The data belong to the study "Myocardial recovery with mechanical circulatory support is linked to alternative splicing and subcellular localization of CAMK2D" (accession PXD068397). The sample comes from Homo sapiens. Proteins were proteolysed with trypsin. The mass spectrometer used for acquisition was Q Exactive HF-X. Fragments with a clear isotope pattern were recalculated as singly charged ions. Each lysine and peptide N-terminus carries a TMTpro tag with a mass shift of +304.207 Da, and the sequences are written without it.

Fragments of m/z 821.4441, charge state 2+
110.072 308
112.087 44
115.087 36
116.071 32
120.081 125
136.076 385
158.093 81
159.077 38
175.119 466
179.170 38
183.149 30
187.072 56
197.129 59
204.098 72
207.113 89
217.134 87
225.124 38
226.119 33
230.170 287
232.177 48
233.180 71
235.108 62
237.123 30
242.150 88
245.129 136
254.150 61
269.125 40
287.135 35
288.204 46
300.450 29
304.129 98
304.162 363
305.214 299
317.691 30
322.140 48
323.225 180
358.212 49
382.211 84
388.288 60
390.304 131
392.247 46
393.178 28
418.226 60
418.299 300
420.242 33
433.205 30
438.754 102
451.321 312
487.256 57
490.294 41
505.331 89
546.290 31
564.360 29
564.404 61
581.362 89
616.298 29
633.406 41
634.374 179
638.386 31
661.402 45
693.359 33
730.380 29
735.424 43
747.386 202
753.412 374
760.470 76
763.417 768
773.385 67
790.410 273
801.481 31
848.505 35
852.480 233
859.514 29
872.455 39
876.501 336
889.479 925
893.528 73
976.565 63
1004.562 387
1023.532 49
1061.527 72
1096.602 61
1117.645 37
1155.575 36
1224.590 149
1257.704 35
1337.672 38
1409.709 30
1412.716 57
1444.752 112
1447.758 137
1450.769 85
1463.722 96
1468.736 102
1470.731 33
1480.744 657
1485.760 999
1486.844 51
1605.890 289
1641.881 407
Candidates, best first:
1) LYGDVPFIEER	99%
Error: +0.1 ppm | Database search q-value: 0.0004 | Protein: CTP synthase 2 (CTPS2, Q9NRF8) | Location: 467-477 | Species: Homo sapiens | Observed mass: 1640.874 Da | Residues whose order the peaks leave open: none
Marked peaks: 112.087 -> imm R-NH3, 120.081 -> imm F, 136.076 -> imm Y, 158.093 -> y1-NH3, 175.119 -> y1, 287.135 -> y2-NH3, 304.162 -> y2, 305.214 -> tag ion, 358.212 -> int PFI, 390.304 -> a1, 418.299 -> b1, 433.205 -> y3, 487.256 -> int PFIE, 546.290 -> y4, 581.362 -> b2, 616.298 -> int PFIEE, 638.386 -> b3, 693.359 -> y5, 753.412 -> b4, 773.385 -> y6-NH3, 790.410 -> y6, 852.480 -> b5, 872.455 -> y7-NH3, 889.479 -> y7, 1061.527 -> y9, 1096.602 -> b7, 1224.590 -> y10, 1641.881 -> parent